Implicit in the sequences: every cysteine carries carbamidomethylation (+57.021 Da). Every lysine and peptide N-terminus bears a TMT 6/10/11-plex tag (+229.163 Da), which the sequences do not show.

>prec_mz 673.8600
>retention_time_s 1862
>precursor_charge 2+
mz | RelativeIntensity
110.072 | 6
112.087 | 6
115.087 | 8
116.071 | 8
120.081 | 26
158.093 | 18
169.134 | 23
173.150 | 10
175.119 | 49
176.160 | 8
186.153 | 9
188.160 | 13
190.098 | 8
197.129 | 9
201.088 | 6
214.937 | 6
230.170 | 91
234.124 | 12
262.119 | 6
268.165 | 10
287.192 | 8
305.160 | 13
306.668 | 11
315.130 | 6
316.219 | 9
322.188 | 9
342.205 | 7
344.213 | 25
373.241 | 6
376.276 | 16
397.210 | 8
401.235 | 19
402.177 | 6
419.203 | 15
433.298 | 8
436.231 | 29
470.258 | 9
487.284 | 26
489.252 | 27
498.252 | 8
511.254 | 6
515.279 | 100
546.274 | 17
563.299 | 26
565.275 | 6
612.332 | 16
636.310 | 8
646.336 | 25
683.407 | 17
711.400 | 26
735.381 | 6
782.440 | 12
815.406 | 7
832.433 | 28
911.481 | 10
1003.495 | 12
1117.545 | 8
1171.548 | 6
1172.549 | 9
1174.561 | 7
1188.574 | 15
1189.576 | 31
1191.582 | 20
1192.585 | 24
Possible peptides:
- NGNPVAENFR (confidence 0.99)
Mods: only the fixed ones
Calculated mass: 1345.6942 Da
Mass error: +8.4 ppm
Matched intensity: 66%
Cleavages seen: 9 of 9
Taxon: Mus musculus
Measured neutral mass: 1345.705 Da
Peak annotations: 112.087 = immonium R-NH3; 120.081 = immonium F; 158.093 = y1-NH3; 169.134 = PV-CO internal; 175.119 = y1; 197.129 = PV internal; 201.088 = AE internal; 230.170 = intact tag; 234.124 = NF-CO internal; 262.119 = NF internal; 268.165 = PVA internal; 305.160 = y2-NH3; 315.130 = AEN internal; 316.219 = a1; 322.188 = y2; 344.213 = b1; 373.241 = a2; 397.210 = PVAE internal; 401.235 = b2; 419.203 = y3-NH3; 436.231 = y3; 487.284 = a3; 498.252 = b3-NH3; 511.254 = PVAEN internal; 515.279 = b3; 565.275 = y4; 612.332 = b4; 636.310 = y5; 683.407 = a5; 711.400 = b5; 735.381 = y6; 782.440 = b6; 815.406 = y7-NH3; 832.433 = y7; 911.481 = b7; 1003.495 = y9

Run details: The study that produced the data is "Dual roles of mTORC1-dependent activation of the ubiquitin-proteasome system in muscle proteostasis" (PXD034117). Sample organism: Mus musculus. Sample details: material: skeletal muscle. Proteolysis was carried out with trypsin. Instrument | Q Exactive HF.